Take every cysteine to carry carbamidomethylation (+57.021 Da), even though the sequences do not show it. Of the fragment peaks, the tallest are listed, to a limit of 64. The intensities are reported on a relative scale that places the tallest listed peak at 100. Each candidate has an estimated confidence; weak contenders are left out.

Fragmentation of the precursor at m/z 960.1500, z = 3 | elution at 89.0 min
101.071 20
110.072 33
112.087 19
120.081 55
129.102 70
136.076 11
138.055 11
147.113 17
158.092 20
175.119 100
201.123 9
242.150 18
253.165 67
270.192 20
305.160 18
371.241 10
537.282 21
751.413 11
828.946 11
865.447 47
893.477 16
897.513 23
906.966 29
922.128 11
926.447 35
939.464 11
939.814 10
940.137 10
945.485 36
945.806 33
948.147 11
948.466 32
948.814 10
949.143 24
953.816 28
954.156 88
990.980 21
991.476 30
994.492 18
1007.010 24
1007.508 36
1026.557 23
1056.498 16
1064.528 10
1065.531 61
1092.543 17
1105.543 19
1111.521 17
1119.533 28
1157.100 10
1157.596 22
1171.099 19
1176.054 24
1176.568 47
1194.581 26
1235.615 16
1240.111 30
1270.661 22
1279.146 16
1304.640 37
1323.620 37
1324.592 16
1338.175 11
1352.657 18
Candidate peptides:
1. LREKLQEEMLQREEAENTLQSFR isolated at M+1 (confidence 0.90)
Modified residues: none | Chemical formula: C121H201N37O42S | Monoisotopic mass: 2876.4451 Da | Intensity explained: 70% | Cleavages seen: 17 of 22 | Protein: Vimentin (VIM, P08670) | Position in protein: 185-207 | Species: Homo sapiens | Measured neutral mass: 2877.428 Da (M+1 peak) | Order not shown by the fragments: Q6-E7, Q11-R12, T18-L19, Q20-F22
Peak identities: Q immonium = 101.071, R-NH3 immonium = 112.087, F immonium = 120.081, y1-NH3 = 158.092, y1 = 175.119, int. LQ = 242.150, b2-NH3 = 253.165, b2 = 270.192, y2-NH3 = 305.160, a3 = 371.241, y4 = 537.282, y6 = 751.413, y7 = 865.447, b7 = 897.513, b14²⁺ = 906.966, y22³⁺ = 922.128, y15²⁺ = 926.447, prec-H2O³⁺ = 953.816, prec-NH3³⁺ = 954.156, y16²⁺ = 990.980, y16²⁺ M+1 = 991.476, y8 = 994.492, b16²⁺ = 1007.010, b16²⁺ M+1 = 1007.508, b8 = 1026.557, y9 = 1065.531, b18-H2O²⁺ = 1105.543, y18²⁺ = 1119.533, b9 = 1157.596, b19²⁺ = 1171.099, y19²⁺ = 1176.054, y10-H2O = 1176.568, y10 = 1194.581, y20²⁺ = 1240.111, b10 = 1270.661, y21²⁺ = 1304.640, y11 = 1323.620

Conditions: The sample was sourced from Homo sapiens. Recorded for this sample: material: peripheral blood mononuclear cells; treatment: inflammatory stimulation; extract: nuclear proteins; method: Q Exactive LC-MS/MS. Protein digestion was performed with trypsin. The spectra were recorded with HCD fragmentation.